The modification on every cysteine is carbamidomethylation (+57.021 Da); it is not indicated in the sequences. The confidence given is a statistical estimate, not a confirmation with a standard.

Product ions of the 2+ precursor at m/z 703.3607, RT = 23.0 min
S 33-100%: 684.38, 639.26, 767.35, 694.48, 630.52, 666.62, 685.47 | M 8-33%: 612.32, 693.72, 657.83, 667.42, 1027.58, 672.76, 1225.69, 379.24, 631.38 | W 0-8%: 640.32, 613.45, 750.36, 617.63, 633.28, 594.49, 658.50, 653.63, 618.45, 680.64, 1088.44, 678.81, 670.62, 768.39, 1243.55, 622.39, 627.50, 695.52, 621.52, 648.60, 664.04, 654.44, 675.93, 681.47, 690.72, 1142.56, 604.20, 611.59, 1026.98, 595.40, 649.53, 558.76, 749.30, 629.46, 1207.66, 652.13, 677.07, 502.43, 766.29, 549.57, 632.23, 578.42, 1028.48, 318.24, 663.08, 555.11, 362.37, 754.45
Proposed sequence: R[Label:13C(6)]TDLCDHALHR[Label:13C(6)]
Estimated confidence: 0.99
Other contenders: none found
Calculated monoisotopic mass: 1404.7083 Da | Precursor error: -1.0 ppm | Backbone bonds with an ion: 8 of 10 | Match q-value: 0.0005 | Species: Mus musculus | Neutral mass: 1404.707 Da
Matched peaks: y5 639.26 | b6 767.35 | parent-H2O(2+) 694.48 | y8 1027.58 | b10 1225.69 | b3 379.24 | y5 M+1 640.32 | b6-NH3 750.36 | b9 1088.44 | b6 M+1 768.39 | y10 1243.55 | y9 1142.56 | b6-H2O 749.30 | b10-H2O 1207.66 | y4 502.43 | y8 M+1 1028.48 | y2 318.24 | y6 754.45

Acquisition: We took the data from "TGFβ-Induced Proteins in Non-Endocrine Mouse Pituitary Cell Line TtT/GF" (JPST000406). Taxon: Mus musculus. Sample conditions: strain: TtT/GF; material: cultured cells; silac mix: vehicle (light) and SB431542 TGFβ receptor I inhibitor (heavy); fraction: fraction 16. Proteins were cut into peptides with trypsin. Mass spectrometer used: LTQ Orbitrap. Fragment masses are of low resolution, good to about 0.5 m/z.